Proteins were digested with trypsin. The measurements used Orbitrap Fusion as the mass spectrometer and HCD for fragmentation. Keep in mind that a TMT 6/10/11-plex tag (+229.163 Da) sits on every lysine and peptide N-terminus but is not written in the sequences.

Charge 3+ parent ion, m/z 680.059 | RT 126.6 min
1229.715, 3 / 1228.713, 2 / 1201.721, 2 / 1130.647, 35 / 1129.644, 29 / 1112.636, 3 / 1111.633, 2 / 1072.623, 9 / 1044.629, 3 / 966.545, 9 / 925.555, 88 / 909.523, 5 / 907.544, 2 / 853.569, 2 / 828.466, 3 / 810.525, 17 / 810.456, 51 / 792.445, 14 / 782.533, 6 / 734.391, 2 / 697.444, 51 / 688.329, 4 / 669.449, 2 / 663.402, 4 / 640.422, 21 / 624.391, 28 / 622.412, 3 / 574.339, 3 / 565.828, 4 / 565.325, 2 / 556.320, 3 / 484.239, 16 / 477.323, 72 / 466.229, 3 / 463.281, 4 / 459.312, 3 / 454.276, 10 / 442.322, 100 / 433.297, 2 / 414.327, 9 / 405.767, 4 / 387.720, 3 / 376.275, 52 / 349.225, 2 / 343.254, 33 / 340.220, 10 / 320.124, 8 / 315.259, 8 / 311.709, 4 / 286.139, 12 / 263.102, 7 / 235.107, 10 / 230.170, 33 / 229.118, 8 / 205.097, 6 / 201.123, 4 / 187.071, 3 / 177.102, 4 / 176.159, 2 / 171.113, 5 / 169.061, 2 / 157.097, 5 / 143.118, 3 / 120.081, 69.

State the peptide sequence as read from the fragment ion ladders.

Precursor (3+) at m/z 680.059: neutral mass 2037.155 Da.

y series, C-terminal residue first, counted from water plus a proton (19.018):
y1 376.275: +357.257 = K(+229.16)
y2 477.323: +101.048 = T
y3 624.391: +147.068 = F
y(n) 810.456: +186.065 = tentatively W, or A + D, or E + G, order unknown
y(n) 909.523: +99.067 = V
y(n) 966.545: +57.022 = G
Subtracting the last y ion from MH+: 1071.62 = an unassigned stretch

b ions in order from the N-terminus, measured from a proton (1.007):
b1 343.254: +342.247 = L/I with the terminal +229.16
b2 442.322: +99.068 = V
b4 640.422: +198.100 = tentatively P + T, order unknown
b5 697.444: +57.022 = G
b6 810.525: +113.081 = L/I
b7 925.555: +115.030 = D
b8 1072.623: +147.068 = F
b9 1129.644: +57.021 = G
b10 1228.713: +99.069 = V

Reading, N- to C-terminus: LV[gap 198.100]GLDFGV[gap 186.065]FTK (unresolved stretches are given as masses). L = Leu or Ile.

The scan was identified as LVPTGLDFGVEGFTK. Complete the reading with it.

- PT: calculated 198.100, observed 198.100
- EG: calculated 186.064, observed 186.065
Total: 2037.155 Da calculated, 2037.155 Da from the precursor.

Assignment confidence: 99%
Fragment assignments:
ion	m/z
immonium F	120.081
int(GL-28)	143.118
int(GV)	157.097
int(EG-18)	169.061
int(GL)	171.113
int(FG-28)	177.102
int(EG)	187.071
int(LD-28)	201.123
int(FG)	205.097
int(LD)	229.118
whole tag	230.170
int(DF-28)	235.107
int(DF)	263.102
int(GLD)	286.139
a1	315.259
int(DFG)	320.124
b1	343.254
y1	376.275
a2	414.327
b2	442.322
y2-18	459.312
y2	477.323
int(PTGLD)	484.239
b4-18	622.412
y3	624.391
b4	640.422
y4-18	663.402
a5	669.449
b5	697.444
a6	782.533
y5-18	792.445
y5	810.456
b6	810.525
b7-18	907.544
y6	909.523
b7	925.555
y7	966.545
a8	1044.629
b8	1072.623
b9-18	1111.633
b9-18 13C	1112.636
b9	1129.644
b9 13C	1130.647
b10	1228.713
b10 13C	1229.715